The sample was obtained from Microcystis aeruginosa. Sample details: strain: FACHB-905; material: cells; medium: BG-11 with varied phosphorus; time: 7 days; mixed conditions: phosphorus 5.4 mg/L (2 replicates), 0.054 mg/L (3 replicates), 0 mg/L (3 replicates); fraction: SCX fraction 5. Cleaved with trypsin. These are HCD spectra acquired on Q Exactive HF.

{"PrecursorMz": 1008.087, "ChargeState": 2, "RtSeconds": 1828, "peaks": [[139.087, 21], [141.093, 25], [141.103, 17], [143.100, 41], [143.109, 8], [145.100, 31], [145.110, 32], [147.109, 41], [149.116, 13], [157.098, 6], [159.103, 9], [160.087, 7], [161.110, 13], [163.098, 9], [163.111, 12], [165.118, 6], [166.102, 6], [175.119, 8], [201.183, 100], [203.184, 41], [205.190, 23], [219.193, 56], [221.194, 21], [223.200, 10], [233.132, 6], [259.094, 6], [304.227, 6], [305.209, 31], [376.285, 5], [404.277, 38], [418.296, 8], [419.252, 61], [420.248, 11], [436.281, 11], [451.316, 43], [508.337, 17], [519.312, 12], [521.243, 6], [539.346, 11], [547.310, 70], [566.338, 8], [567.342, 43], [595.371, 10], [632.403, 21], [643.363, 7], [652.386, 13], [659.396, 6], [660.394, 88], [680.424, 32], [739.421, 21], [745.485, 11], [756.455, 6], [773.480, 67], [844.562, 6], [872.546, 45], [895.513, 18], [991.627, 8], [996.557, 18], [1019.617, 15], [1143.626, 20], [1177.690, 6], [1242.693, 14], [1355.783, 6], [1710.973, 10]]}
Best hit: [iTRAQ8plex]-NQLIVFTGVSGSGK[iTRAQ8plex], 0.99
Cleavages seen: 13 of 13
Neutral mass: 2014.159 Da
Peaks accounted for:
157.098,internal-GV
305.209,cleaved tag
419.252,b1
451.316,y1
508.337,y2
519.312,a2
547.310,b2
595.371,y3
632.403,a3
643.363,b3-NH3
652.386,y4
660.394,b3
739.421,y5
745.485,a4
756.455,b4-NH3
773.480,b4
872.546,b5
895.513,y7
996.557,y8
1019.617,b6
1143.626,y9
1177.690,b8
1242.693,y10
1355.783,y11